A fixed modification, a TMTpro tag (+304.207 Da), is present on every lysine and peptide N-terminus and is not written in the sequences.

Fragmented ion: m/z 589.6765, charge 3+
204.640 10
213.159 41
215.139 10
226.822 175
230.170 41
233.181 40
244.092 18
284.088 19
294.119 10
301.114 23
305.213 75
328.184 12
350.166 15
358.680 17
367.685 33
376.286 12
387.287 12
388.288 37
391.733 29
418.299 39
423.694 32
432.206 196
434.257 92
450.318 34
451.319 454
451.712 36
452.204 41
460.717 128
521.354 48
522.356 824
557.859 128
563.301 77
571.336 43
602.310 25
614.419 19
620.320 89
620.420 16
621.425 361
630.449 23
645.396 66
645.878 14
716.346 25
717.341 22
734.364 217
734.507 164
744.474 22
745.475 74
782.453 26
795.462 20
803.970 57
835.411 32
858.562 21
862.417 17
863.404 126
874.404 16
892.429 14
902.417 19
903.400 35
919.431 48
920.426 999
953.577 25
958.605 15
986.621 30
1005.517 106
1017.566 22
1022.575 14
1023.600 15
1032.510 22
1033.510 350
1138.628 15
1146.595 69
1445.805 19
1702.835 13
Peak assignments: {"451.32": "y1", "522.36": "y2", "621.43": "y3", "734.51": "y4", "434.26": "b1", "563.30": "b2", "620.32": "b3", "734.36": "b4", "863.40": "b5", "920.43": "b6", "1033.51": "b7", "1146.60": "b8", "602.31": "b3-18", "716.35": "b4-18", "717.34": "b4-17", "902.42": "b6-18", "903.40": "b6-17", "835.41": "a5", "892.43": "a6", "1005.52": "a7", "213.16": "LV internal", "244.09": "NE internal", "301.11": "EGN internal", "305.21": "tag ion"}
Interpretation: EEGNEGILVAK (prob. 99%)
Mods: only the fixed ones; Monoisotopic mass: 1766.0071 Da; Intensity explained: 70%; Bond coverage: 10 of 10; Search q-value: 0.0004; Taxon: Bdellovibrio bacteriovorus; Residues whose order the peaks leave open: none
Likely interfering peptide: LLVDIQHGHK, charge 3, m/z 590.03; its peaks: b3 630.45, y3 645.40, b4 745.48, y4 782.45, b5 858.56, b6 986.62, y6 1023.60, y7 1138.63

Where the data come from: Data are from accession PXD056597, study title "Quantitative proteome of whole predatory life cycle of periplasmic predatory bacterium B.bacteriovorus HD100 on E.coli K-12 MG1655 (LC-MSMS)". Species sampled: Bdellovibrio bacteriovorus HD100. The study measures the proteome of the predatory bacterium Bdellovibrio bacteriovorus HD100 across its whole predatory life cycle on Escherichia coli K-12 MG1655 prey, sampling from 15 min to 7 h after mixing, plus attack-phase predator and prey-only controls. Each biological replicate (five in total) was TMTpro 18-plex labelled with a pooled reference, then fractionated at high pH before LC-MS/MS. Sample details: strain: HD100 and K-12 MG1655; material: cell pellet; genotype: wild type; medium: Ca/HEPES buffer. Proteins were cut into peptides with trypsin. Recorded on Orbitrap Fusion Lumos.